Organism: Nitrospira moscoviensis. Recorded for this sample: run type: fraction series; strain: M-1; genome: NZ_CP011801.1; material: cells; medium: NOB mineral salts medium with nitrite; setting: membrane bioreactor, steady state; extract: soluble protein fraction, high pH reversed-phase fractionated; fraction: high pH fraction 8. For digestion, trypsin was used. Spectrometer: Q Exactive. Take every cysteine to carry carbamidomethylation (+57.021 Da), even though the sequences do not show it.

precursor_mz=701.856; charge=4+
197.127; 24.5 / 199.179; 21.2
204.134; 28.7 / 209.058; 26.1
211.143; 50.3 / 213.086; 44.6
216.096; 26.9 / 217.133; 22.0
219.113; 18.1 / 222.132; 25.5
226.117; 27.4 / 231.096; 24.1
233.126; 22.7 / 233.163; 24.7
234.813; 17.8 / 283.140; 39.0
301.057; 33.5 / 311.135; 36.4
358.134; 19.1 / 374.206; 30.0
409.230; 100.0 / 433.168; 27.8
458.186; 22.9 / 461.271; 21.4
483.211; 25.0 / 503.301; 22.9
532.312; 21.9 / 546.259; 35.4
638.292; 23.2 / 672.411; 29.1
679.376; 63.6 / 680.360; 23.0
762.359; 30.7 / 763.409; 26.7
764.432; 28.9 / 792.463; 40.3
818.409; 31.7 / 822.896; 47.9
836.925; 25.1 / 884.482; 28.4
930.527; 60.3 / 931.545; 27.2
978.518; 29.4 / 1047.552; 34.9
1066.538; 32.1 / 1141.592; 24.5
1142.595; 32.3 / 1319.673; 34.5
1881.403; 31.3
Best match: DPYGIKPLYIGDGHHYWLFASQVK
Confidence: strong
Alternatives: none found
PTMs: none; Matched intensity: 32%; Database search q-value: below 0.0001; Protein match: asparagine synthase (glutamine-hydrolyzing) (NITMOv2_3492, A0A0K2GGA1); Protein positions: 143-166; Observed mass: 2803.395 Da; Residues the ladder does not order: D1-P2, Y3-G4, K6-L8, G11-H15, Y16-W17, S21-K24
What each peak is: b2 = 213.09, y4-18^2 = 222.13, b3-18 = 358.13, internal-PLY = 374.21, b4 = 433.17, y4 = 461.27, y5 = 532.31, b5 = 546.26, y6 = 679.38, y7 = 792.46, y14^2 = 822.90, b8 = 884.48, b9 = 1047.55, y9 = 1141.59, y9 iso1 = 1142.60